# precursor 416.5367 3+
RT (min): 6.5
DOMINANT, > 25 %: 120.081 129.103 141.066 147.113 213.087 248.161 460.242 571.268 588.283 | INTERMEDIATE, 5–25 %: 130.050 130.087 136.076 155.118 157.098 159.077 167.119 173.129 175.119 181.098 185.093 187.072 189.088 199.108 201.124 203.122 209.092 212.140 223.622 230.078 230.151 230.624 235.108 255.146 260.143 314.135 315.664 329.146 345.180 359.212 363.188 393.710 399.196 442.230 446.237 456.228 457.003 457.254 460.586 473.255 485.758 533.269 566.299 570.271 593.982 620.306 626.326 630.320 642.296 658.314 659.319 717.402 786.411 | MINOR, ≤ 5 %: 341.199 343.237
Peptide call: KMVNDAEPDTK, very strong
Formula: C51H86N14O20S; Calculated monoisotopic mass: 1246.5864 Da; Mass error: +1.5 ppm; Intensity explained: 61%; Bonds covered: 9 of 10; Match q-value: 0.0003; Source protein: ATP-dependent RNA helicase DDX18 (DDX18, Q9NVP1); Residues: 116-126; Protein's organism: Homo sapiens; Precursor neutral mass: 1246.588 Da; Order not fixed by the main ion series: K1-M2
Fragment annotation: 147.113 (y1) | 248.161 (y2) | 363.188 (y3) | 460.242 (y4) | 230.624 (y4++) | 260.143 (b2) | 359.212 (b3) | 473.255 (b4) | 588.283 (b5) | 659.319 (b6) | 129.103 (y1-H2O) | 130.087 (y1-NH3) | 230.151 (y2-H2O) | 345.180 (y3-H2O) | 442.230 (y4-H2O) | 571.268 (y5-H2O) | 341.199 (b3-H2O) | 456.228 (b4-NH3) | 570.271 (b5-H2O) | 642.296 (b6-NH3) | 159.077 (DA-CO internal) | 185.093 (PD-CO internal) | 187.072 (DA internal) | 213.087 (PD internal) | 230.078 (ND internal) | 314.135 (PDT internal) | 329.146 (VND internal)

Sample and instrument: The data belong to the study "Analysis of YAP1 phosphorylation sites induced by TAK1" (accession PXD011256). Organism: Homo sapiens. Recorded for this sample: strain: HEK293T; material: cells; genotype: Flag-YAP with HA-TAK1 overexpression; extract: anti-Flag immunoprecipitate (YAP). The proteins had been digested by trypsin. Acquisition details: instrument LTQ Orbitrap Elite, fragmentation HCD.